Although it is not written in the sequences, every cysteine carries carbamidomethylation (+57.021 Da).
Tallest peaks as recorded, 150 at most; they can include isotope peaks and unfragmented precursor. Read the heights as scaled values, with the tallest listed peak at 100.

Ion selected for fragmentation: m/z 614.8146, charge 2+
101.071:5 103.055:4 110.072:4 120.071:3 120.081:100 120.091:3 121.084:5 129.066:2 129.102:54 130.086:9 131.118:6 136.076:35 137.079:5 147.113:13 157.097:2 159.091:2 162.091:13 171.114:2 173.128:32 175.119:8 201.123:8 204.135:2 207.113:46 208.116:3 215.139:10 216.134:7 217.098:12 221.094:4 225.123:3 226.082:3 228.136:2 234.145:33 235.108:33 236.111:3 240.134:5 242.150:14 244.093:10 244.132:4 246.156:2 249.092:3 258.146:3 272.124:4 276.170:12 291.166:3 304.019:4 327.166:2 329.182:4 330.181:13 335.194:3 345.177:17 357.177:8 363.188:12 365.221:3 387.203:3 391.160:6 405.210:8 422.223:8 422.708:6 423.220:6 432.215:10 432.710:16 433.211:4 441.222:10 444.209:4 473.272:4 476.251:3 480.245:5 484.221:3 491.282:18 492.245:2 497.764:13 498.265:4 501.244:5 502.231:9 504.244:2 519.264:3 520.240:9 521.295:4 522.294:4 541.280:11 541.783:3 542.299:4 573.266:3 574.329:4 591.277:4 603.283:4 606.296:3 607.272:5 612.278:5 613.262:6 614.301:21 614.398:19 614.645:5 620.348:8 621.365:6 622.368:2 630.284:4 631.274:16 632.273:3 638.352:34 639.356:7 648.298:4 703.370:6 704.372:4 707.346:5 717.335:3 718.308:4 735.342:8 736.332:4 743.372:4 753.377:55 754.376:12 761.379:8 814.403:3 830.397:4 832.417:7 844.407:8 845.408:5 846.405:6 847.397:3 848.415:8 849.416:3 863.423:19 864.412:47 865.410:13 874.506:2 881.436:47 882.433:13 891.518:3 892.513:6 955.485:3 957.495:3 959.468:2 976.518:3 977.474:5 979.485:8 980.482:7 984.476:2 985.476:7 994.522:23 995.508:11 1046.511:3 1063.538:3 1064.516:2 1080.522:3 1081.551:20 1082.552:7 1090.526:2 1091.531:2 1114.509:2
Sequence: FSIQDFKESK
Conf.: near certain, 99%
Alternative assignments: none in contention
Modifications: none; Mass error: +0.9 ppm; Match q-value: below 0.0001; Observed mass: 1227.615 Da
Explained peaks:
  147.11 y1
  234.15 y2
  363.19 y3
  491.28 y4
  638.35 y5
  753.38 y6
  881.44 y7
  441.22 y7^2
  994.52 y8
  497.76 y8^2
  1081.55 y9
  541.28 y9^2
  235.11 b2
  476.25 b4
  591.28 b5
  129.10 y1-H2O
  130.09 y1-NH3
  216.13 y2-H2O
  345.18 y3-H2O
  473.27 y4-H2O
  863.42 y7-H2O
  864.41 y7-NH3
  432.22 y7-H2O^2
  432.71 y7-NH3^2
  976.52 y8-H2O
  1063.54 y9-H2O
  217.10 b2-H2O
  330.18 b3-H2O
  573.27 b5-H2O
  977.47 b8-H2O
  207.11 a2
  606.30 parent-NH3^2
  173.13 internal-SI-CO
  201.12 internal-SI
  240.13 internal-KE-H2O
  242.15 internal-IQ
  244.09 internal-QD
  258.15 internal-KE
  276.17 internal-FK
  329.18 internal-SIQ
  357.18 internal-IQD
  387.20 internal-FKE-H2O
  391.16 internal-QDF
  405.21 internal-FKE
  444.21 internal-SIQD
  492.25 internal-FKES
  504.24 internal-IQDF
  520.24 internal-DFKE
  101.07 Q immonium
  120.08 F immonium
  121.08 F immonium isotope
  208.12 a2 isotope
  236.11 b2 isotope
  433.21 y7-NH3^2 isotope
  498.27 y8^2 isotope
  541.78 y9^2 isotope
  639.36 y5 isotope
  754.38 y6 isotope
  865.41 y7-NH3 isotope
  882.43 y7 isotope
  1082.55 y9 isotope

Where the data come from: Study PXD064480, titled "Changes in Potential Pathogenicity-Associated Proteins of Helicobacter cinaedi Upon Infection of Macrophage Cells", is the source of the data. Taxonomy: Helicobacter cinaedi CCUG 18818 = ATCC BAA-847. The sample: strain: ATCC BAA-847. Proteolysis: trypsin. The experiment used Q Exactive HF as its mass spectrometer.